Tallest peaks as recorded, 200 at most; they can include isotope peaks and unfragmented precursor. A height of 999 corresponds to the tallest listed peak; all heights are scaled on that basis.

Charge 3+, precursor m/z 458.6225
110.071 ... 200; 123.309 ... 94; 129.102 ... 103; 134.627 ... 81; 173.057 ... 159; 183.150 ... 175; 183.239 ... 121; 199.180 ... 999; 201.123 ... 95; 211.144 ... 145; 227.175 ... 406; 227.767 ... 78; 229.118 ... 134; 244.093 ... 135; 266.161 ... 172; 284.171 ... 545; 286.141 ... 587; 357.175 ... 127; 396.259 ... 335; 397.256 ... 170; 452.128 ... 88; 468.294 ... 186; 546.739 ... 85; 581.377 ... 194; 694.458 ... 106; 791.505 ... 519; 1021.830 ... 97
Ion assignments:
mz,ion
284.171,y2
397.256,y3
468.294,y4
581.377,y5
694.458,y6
791.505,y7
396.259,y7++
227.175,b2
129.102,y1-H2O
266.161,y2-H2O
199.180,a2
173.057,internal-DG
183.150,internal-PL-CO
201.123,internal-LD-CO
211.144,internal-PL
229.118,internal-LD
244.093,internal-DGA
286.141,internal-LDG
357.175,internal-LDGA
110.071,immonium H
Sequences that fit:
* LLLDGAPLIAIHK (firm)
Modifications: none; Elemental formula: C65H112N16O16; Error: +1.1 ppm; Share of listed intensity explained: 90%; Bond coverage: 7 of 12; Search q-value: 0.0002; From protein: Haloacid dehalogenase-like hydrolase domain-containing protein 2 (HDHD2, Q9H0R4); Position in protein: 133-145; Species: Homo sapiens; Observed mass: 1372.846 Da; Order not fixed by the main ion series: L3-A6, H12-K13

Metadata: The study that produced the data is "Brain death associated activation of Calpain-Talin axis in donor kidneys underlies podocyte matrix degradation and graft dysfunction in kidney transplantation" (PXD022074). The biological material was derived from Homo sapiens. Conditions of this sample: run type: fraction series; material: kidney cortex biopsy, pooled; fraction: gel slice 17. Cleaved with trypsin. Spectra from Q Exactive HF.